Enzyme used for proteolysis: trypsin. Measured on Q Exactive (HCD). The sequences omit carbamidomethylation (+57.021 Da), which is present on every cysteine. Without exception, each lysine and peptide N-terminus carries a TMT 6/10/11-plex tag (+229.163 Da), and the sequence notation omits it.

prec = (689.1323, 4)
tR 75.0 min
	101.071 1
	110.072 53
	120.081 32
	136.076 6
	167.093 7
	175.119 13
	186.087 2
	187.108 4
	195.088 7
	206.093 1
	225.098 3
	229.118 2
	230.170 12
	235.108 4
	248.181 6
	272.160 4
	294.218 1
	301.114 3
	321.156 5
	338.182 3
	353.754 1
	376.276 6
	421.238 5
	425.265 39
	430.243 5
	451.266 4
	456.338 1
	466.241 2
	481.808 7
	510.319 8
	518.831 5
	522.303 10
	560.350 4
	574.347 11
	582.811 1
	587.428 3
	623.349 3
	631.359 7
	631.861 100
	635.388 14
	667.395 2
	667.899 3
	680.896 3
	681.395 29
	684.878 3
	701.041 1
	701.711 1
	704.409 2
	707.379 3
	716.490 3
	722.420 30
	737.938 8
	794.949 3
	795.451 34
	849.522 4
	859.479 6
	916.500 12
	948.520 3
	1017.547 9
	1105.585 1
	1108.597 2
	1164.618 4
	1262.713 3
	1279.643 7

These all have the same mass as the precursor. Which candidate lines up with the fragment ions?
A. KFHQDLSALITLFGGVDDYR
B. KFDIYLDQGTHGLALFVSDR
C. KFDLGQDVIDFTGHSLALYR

Select C (KFDLGQDVIDFTGHSLALYR).

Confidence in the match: almost certain, 99%
Fragment matches:
m/z 631.861: b7²⁺
m/z 110.072: immonium H
m/z 425.265: b3²⁺
m/z 795.451: b10²⁺
m/z 120.081: immonium F
m/z 722.420: y6
m/z 681.395: b8²⁺
m/z 635.388: y5
m/z 175.119: y1
m/z 916.500: y8
m/z 230.170: cleaved tag
m/z 574.347: b6²⁺
m/z 522.303: y4
m/z 1017.547: y9
m/z 737.938: b9²⁺
m/z 510.319: b5²⁺
m/z 195.088: int GH
m/z 167.093: int GH-CO
m/z 481.808: b4²⁺
m/z 1279.643: y11
m/z 136.076: immonium Y
m/z 859.479: y7
m/z 321.156: y2-NH3
m/z 421.238: y7-H2O²⁺
m/z 430.243: y7²⁺
m/z 849.522: b3
m/z 1164.618: y10
m/z 272.160: int SLA
m/z 451.266: y3
m/z 338.182: y2
m/z 623.349: b7-NH3²⁺
m/z 225.098: int HS
m/z 1262.713: b7
m/z 301.114: int GQD
m/z 716.490: b2-H2O
m/z 587.428: b1
m/z 684.878: p-NH3⁴⁺
m/z 704.409: y6-H2O
m/z 229.118: int DL
m/z 186.087: int GQ
m/z 294.218: b1²⁺
m/z 101.071: immonium Q
m/z 582.811: y10²⁺